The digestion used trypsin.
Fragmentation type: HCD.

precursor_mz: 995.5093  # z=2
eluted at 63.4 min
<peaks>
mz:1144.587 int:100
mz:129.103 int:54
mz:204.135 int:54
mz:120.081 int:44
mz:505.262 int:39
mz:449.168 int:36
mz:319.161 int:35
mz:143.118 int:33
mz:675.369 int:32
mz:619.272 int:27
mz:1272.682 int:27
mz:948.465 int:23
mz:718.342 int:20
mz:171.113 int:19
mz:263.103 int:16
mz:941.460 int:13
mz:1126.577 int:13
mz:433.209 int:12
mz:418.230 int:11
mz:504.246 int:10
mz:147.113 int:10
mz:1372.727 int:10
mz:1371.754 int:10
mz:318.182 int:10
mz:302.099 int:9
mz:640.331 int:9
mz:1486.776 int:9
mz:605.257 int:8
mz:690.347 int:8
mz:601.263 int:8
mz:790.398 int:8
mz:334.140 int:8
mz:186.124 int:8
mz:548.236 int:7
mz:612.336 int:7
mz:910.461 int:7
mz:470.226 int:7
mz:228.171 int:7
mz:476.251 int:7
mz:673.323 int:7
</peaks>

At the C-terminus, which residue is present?
K = lysine.

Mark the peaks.
147.113 -> y1 +K | 204.135 -> y2 +G | 319.161 -> y3 +D | 418.230 -> y4 +V | 505.262 -> y5 +S | 675.369 -> y7 +GI | 790.398 -> y8 +D | 948.465 -> y10 +GT | 1144.587 -> y12 +PV | 1272.682 -> y13 +K | 1371.754 -> y14 +V | 1486.776 -> y15 +D | 910.461 -> y18++ +FDA | 171.113 -> b2 +GI | 318.182 -> b3 +F | 433.209 -> b4 +D | 504.246 -> b5 +A | 619.272 -> b6 +D | 718.342 -> b7 +V | 129.103 -> y1-H2O | 186.124 -> y2-H2O | 1126.577 -> y12-H2O | 601.263 -> b6-H2O | 143.118 -> a2 | 476.251 -> a5 | 690.347 -> a7 | 228.171 -> int. VK | 263.103 -> int. FD | 302.099 -> int. DAD | 334.140 -> int. FDA | 449.168 -> int. FDAD | 470.226 -> int. PVGTD | 120.081 -> imm. F

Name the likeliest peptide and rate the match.
GIFDADVKPVGTDGISVDGK, probability 99%

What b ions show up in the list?
b2, b3, b4, b5, b6 and b7.

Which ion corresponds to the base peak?
m/z 1144.587 is y12: the last 12 residues (PVGTDGISVDGK), charge 1+.